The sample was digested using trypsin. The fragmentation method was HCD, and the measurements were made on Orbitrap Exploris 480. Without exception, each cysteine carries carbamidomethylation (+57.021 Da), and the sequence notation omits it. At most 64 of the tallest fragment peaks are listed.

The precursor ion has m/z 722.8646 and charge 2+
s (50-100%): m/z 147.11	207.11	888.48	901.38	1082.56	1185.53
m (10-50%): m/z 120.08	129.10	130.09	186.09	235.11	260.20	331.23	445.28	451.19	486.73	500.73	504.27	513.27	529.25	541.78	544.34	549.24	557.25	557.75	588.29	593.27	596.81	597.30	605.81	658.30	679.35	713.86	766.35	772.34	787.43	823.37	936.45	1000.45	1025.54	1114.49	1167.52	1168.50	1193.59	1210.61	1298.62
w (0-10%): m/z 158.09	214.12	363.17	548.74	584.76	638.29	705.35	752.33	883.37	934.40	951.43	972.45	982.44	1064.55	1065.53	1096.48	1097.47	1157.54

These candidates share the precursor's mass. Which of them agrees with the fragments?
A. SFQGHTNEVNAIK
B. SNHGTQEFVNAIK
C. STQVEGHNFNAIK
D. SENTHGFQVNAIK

A
Matched b and y ions: 28 for A, 15 for B, 12 for C and 15 for D.

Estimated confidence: almost certain, 99%
Fragment ions:
ion	m/z
immonium F	120.08
y1-H2O+	129.10
y1-NH3+	130.09
y1+	147.11
int QG-CO	158.09
int QG	186.09
a2+	207.11
int VN	214.12
b2+	235.11
y2+	260.20
y3+	331.23
b3+	363.17
y4+	445.28
b8++	451.19
b9++	500.73
y9-H2O++	504.27
y9++	513.27
a5+	529.25
y10++	541.78
y5+	544.34
b10-H2O++	548.74
b10-NH3++	549.24
b5+	557.25
b10++	557.75
b11-NH3++	584.76
b11++	593.27
y11-H2O++	596.81
y11-NH3++	597.30
y11++	605.81
b6+	658.30
y12++	679.35
precursor-H2O++	713.86
b7+	772.34
y7+	787.43
b8-H2O+	883.37
y8+	888.48
b8+	901.38
a9+	972.45
b9-H2O+	982.44
b9+	1000.45
y9+	1025.54
y10-H2O+	1064.55
y10-NH3+	1065.53
y10+	1082.56
b10-H2O+	1096.48
b10-NH3+	1097.47
b10+	1114.49
a11+	1157.54
b11-H2O+	1167.52
b11-NH3+	1168.50
b11+	1185.53
y11-NH3+	1193.59
y11+	1210.61
b12+	1298.62